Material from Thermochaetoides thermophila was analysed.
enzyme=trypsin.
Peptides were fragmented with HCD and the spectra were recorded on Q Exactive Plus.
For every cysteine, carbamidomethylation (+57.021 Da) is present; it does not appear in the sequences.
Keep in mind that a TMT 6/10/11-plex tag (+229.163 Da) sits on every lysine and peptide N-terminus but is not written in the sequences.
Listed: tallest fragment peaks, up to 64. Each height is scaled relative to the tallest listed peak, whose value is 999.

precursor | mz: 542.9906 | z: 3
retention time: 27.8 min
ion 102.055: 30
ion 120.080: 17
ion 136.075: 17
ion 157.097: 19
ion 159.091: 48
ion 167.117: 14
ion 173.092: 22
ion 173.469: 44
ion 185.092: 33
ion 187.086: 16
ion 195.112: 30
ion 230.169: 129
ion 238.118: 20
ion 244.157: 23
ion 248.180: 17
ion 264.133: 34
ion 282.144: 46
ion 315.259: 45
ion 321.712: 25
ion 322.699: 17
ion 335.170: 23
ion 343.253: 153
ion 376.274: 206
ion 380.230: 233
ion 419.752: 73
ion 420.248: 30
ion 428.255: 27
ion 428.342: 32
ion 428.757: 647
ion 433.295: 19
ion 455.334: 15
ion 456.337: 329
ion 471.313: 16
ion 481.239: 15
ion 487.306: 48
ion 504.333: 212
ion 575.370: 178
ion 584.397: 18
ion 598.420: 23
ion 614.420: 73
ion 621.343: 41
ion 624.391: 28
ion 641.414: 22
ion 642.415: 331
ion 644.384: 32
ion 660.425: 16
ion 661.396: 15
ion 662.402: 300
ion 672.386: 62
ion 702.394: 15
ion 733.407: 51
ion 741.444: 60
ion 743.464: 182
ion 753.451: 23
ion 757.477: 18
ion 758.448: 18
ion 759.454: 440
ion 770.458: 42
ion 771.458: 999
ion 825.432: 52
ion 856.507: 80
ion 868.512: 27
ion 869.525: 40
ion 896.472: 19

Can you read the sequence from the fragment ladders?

The neutral mass calculated from the precursor m/z 542.9906 and charge 3+ is 1625.950 Da.

We read the y series from the C-terminus, starting from water plus a proton (19.018):
y1 376.274: +357.256 = K(+229.16)
y2 504.333: +128.059 = Q
y3 575.370: +71.037 = A
y4 662.402: +87.032 = S
y5 759.454: +97.052 = P
y6 856.507: +97.053 = P
From: last y ion; to: whole peptide (MH+); difference: 770.45 = residues left unassigned

From the N-terminus, the b series, with one proton (1.007) as its origin:
b1 343.253: +342.246 = L/I with the terminal +229.16
b2 456.337: +113.084 = L/I
b3 642.415: +186.078 = W
b4 771.458: +129.043 = E
b5 868.512: +97.054 = P

Match: LLWEPPSAQK, calculated mass 1625.955 Da. The steps do not tell L from I, so the letters chosen there are not shown by the ladders.

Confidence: firm, 99%
Explained peaks: 771.458: b(4), 428.757: y(6) 2+, 759.454: y(5), 642.415: b(3), 456.337: b(2), 662.402: y(4), 380.230: y(5) 2+, 504.333: y(2), 376.274: y(1), 743.464: a(4), 575.370: y(3), 343.253: b(1), 230.169: cleaved tag, 856.507: y(6), 614.420: a(3), 419.752: y(6)-H2O 2+, 741.444: y(5)-H2O, 159.091: immonium W, 487.306: y(2)-NH3, 282.144: internal PPS, 315.259: a(1), 264.133: internal PPS-H2O, 185.092: internal PS, 428.342: a(2), 195.112: internal PP, 420.248: y(6)-NH3 2+, 102.055: immonium E, 868.512: b(5), 753.451: b(4)-H2O, 244.157: y(2)-NH3 2+, 157.097: internal PS-CO, 322.699: y(4)-H2O 2+, 481.239: internal PPSAQ, 167.117: internal PP-CO